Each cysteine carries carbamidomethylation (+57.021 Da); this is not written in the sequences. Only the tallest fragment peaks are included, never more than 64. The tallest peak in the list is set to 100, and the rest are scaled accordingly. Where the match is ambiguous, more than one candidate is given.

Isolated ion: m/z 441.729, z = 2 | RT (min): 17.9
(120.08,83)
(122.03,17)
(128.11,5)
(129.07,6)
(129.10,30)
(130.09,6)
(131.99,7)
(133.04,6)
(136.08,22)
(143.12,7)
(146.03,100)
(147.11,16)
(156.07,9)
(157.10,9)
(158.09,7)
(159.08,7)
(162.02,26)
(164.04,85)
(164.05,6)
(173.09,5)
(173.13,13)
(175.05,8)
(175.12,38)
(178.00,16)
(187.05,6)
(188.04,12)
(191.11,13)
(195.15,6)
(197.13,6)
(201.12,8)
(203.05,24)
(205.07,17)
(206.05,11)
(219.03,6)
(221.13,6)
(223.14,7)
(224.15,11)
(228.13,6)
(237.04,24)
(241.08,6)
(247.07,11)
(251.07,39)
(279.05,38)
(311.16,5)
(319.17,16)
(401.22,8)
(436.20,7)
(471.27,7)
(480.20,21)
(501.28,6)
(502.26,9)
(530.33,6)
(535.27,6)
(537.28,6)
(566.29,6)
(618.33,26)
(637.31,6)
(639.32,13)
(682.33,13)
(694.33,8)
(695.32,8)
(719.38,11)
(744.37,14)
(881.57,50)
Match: VTFVNM[+15.9949]R 0.95
Monoisotopic mass: 881.4429 Da
Matched intensity: 21%
Cleavages seen: 4 of 6
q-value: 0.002
Protein: Thrombospondin type-1 domain-containing protein 7A (THSD7A, Q9UPZ6)
Location: 1109-1115
Precursor neutral mass: 881.443 Da
Marked peaks:
120.08	imm(F)
158.09	y1-NH3+
173.13	a2+
175.12	y1+
201.12	b2+
436.20	y3+
471.27	y4-CH4SO+
535.27	y4+
618.33	y5-CH4SO+
682.33	y5+
719.38	y6-CH4SO+
Further peaks fit a co-eluting peptide: HGGGGGGFGGGGFGSR, 3+, precursor 440.87. Ions: y3+ 319.17, b7+ 480.20, y7+ 637.31, y8+ 694.33

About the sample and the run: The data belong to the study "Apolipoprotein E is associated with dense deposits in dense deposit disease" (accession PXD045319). Species: Homo sapiens. Experimental condition: material: laser-microdissected glomeruli (FFPE kidney biopsy). Proteins were cut into peptides with trypsin.